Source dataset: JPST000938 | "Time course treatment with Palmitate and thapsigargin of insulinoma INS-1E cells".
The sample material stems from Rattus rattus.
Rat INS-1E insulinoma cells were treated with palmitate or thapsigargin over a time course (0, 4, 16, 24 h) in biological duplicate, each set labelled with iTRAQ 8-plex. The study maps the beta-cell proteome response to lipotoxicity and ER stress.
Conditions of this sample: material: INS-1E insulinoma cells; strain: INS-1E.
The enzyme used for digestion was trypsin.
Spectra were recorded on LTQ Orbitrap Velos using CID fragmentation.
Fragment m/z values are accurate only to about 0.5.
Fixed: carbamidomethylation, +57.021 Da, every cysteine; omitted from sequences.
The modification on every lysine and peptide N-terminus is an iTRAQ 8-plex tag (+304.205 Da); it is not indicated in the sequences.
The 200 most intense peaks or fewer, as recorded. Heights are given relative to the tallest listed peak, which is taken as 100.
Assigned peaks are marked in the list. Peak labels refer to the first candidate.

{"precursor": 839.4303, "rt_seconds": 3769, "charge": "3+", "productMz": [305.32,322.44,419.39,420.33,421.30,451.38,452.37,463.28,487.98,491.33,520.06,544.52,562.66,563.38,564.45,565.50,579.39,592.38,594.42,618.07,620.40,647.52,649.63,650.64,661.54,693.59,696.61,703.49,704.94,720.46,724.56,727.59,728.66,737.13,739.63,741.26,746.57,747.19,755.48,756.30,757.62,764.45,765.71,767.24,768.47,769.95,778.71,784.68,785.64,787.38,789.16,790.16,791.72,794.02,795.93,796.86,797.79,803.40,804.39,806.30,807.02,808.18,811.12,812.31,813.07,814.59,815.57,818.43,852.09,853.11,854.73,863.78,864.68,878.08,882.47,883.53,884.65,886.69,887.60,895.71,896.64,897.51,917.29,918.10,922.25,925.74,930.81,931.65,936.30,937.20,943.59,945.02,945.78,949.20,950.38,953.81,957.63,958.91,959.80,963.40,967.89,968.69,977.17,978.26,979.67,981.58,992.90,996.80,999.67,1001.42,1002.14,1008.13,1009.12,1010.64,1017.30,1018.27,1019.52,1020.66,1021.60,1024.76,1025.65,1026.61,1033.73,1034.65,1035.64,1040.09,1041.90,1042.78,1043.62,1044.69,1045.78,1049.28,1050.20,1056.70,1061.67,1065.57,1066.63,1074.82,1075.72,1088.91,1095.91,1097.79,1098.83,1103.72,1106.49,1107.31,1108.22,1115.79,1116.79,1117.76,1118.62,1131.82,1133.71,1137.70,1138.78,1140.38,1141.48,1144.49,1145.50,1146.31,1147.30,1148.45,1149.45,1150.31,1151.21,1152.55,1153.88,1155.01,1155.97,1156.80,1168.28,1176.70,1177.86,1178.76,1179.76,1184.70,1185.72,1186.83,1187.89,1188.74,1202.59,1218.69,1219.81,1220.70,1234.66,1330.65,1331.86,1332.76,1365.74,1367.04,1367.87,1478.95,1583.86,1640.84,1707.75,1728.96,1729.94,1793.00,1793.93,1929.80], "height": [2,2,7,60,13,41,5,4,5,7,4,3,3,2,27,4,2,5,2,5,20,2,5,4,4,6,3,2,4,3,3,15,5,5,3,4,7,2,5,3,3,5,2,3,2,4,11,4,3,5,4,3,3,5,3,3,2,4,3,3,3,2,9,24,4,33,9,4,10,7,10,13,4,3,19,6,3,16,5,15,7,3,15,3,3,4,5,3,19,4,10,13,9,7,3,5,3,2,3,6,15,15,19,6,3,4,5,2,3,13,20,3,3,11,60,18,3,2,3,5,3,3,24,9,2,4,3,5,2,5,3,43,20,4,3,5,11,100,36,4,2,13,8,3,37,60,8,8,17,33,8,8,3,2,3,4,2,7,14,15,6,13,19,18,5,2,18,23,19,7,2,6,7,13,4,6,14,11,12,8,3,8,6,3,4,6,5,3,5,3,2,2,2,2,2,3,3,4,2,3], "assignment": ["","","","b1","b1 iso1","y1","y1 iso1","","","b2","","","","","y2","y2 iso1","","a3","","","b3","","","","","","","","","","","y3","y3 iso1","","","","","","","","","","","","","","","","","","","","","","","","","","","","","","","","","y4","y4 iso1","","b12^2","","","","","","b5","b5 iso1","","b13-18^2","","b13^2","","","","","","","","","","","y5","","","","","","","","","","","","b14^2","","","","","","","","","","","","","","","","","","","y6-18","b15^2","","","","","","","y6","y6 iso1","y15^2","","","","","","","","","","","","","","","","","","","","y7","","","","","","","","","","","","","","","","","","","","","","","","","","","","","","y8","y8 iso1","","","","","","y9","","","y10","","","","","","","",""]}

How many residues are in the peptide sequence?
Number of residues: 16.

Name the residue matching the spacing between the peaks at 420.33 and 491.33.
A gap of 71.00 fits alanine (A), residue mass 71.04.

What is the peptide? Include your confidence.
DAEM[+15.9949]DRIFSSTESYLK (near certain)

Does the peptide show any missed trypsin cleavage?
1 found, after R6.